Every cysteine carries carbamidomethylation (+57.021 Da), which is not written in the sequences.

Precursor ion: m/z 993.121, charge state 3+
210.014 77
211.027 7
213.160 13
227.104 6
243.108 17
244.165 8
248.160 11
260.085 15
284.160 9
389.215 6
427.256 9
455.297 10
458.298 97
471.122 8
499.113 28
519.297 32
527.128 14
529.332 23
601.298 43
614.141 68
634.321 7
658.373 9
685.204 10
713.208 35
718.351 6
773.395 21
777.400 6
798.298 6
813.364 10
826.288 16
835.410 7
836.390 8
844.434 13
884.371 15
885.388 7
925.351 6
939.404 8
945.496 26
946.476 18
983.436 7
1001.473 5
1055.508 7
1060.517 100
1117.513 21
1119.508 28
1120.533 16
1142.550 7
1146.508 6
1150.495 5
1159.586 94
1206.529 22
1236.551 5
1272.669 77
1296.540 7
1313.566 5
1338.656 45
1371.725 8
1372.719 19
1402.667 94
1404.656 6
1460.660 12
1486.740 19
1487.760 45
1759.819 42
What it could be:
1. NAGFTNITSEDYYVPVSPWSDDPKM(ox)K - highly likely
PTMs: oxidation on M25
Chemical formula: C133H193N31O45S
Share of listed intensity explained: 18%
Cleavages seen: 10 of 25
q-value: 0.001
Source protein: Methyltransferase (SMACR_09788, A0A8S8ZBT3)
Order taken from the database: N1-G3, F4-I7, T8-D11, Y13-V14, P15-V16, P18-W19, S20-D21, P23-K26
Assigned peaks: 243.108 b3, 455.297 y4-CH4SO, 519.297 y4, 634.321 y5, 718.351 b7, 836.390 y7, 1055.508 y9-CH4SO, 1119.508 y9, 1142.550 y10-CH4SO, 1150.495 b11, 1206.529 y10, 1296.540 b12-NH3, 1313.566 b12, 1402.667 y12

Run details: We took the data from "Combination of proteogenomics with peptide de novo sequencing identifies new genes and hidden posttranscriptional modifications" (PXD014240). Species of origin: Sordaria macrospora. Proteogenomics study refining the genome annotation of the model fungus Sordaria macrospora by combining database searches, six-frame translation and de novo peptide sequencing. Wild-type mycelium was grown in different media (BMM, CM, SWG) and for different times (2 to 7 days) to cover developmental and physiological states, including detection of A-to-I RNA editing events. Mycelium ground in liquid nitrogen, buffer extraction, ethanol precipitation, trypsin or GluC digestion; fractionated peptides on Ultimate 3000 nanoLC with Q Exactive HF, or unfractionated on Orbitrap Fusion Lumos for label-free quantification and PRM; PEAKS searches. Sample details: strain: R19027 (wild type); genotype: wild type; genome: PRJNA391581; material: mycelium; time: 7 days; medium: BMM liquid medium; method: trypsin digestion, pH 8. Proteolytic enzyme: trypsin.